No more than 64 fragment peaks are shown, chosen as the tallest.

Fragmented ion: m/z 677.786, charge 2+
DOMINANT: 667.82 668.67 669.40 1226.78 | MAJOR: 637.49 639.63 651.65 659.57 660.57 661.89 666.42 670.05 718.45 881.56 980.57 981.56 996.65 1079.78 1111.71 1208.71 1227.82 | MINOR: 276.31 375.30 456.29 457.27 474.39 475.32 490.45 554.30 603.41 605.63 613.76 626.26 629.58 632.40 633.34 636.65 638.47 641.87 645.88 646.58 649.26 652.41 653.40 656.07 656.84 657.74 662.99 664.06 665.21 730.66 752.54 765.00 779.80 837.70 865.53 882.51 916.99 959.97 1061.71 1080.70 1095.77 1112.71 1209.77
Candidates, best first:
1. KDDDEDFDVEK: confident
Formula: C56H83N13O26 | Calculated monoisotopic mass: 1353.5572 Da | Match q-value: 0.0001 | Order taken from the database: none
What each peak is: 276.31 -> y2 +EK, 375.30 -> y3 +V, 490.45 -> y4 +D, 637.49 -> y5 +F, 752.54 -> y6 +D, 881.56 -> y7 +E, 996.65 -> y8 +D, 1111.71 -> y9 +D, 1226.78 -> y10 +D, 474.39 -> b4, 603.41 -> b5 +E, 718.45 -> b6 +D, 865.53 -> b7 +F, 980.57 -> b8 +D, 1208.71 -> b10 +VE, 456.29 -> b4-18, 457.27 -> b4-17, 1061.71 -> b9-18, 668.67 -> p-18(2+), 638.47 -> y5 iso1, 882.51 -> y7 iso1, 981.56 -> b8 iso1, 1112.71 -> y9 iso1, 1209.77 -> b10 iso1, 1227.82 -> y10 iso1

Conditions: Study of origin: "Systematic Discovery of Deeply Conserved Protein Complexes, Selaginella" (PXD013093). Source organism: Selaginella moellendorffii. The sample: run type: fraction series; material: green tissue; extract: native protein extract, size exclusion chromatography; fraction: SEC fraction 20. The sample was digested using trypsin. The mass spectrometer was Orbitrap Fusion Lumos. Expect fragment mass errors of up to 0.5 m/z.